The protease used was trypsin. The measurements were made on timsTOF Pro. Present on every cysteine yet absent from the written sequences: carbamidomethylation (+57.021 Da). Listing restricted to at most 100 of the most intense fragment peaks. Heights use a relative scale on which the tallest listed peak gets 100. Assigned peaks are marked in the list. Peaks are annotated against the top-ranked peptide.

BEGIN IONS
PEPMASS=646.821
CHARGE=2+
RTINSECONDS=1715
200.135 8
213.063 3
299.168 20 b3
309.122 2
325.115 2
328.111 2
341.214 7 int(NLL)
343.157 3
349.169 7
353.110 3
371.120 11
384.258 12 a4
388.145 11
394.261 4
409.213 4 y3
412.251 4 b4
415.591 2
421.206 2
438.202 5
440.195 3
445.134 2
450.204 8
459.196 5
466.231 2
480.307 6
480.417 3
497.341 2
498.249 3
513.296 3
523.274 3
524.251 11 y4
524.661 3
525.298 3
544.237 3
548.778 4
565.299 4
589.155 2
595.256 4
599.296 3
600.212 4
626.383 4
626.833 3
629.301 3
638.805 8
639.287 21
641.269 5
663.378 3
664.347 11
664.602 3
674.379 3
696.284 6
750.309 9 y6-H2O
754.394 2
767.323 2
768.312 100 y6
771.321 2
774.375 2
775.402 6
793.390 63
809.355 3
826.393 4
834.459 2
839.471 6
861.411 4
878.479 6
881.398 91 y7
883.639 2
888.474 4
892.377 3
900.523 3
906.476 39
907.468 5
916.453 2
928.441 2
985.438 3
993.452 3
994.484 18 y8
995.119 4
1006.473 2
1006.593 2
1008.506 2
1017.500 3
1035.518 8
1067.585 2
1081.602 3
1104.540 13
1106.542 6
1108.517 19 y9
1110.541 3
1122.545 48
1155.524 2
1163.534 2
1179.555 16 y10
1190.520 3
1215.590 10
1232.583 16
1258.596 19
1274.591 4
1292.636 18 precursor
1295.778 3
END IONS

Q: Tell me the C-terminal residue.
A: Arginine, R.

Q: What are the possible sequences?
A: LANLLEDDAYR
ID confidence: very high

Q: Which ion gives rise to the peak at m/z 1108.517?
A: m/z 1108.517 is y9: the last 9 residues (NLLEDDAYR), charge 1+.

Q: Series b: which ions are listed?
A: b3 and b4.